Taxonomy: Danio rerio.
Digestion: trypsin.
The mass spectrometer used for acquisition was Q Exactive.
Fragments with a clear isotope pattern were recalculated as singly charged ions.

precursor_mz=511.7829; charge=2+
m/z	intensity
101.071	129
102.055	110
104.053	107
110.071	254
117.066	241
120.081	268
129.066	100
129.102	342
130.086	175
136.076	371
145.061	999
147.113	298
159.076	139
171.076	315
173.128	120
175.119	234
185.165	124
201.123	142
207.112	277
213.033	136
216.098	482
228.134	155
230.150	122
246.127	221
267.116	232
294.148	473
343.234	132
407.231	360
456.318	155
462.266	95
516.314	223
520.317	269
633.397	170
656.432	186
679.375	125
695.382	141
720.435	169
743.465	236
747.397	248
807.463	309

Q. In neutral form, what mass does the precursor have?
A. The neutral mass is 1021.551 Da, from (m/z − 1.00728) × 2.

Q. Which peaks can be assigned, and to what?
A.
101.07 int GA-CO
104.05 M immonium
117.07 a2+
129.07 int GA
129.10 y1-H2O+
130.09 y1-NH3+
145.06 b2+
147.11 y1+
159.08 int AS
173.13 int SI-CO
201.12 int SI
216.10 b3+
230.15 y2-CH4SO+
294.15 y2+
343.23 y3-CH4SO+
407.23 y3+
456.32 y4-CH4SO+
520.32 y4+
633.40 y5+
656.43 y6-CH4SO+
720.44 y6+
743.47 y7-CH4SO+
807.46 y7+

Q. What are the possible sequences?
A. {"SGASSIIIM(ox)K": "firm, 99%"}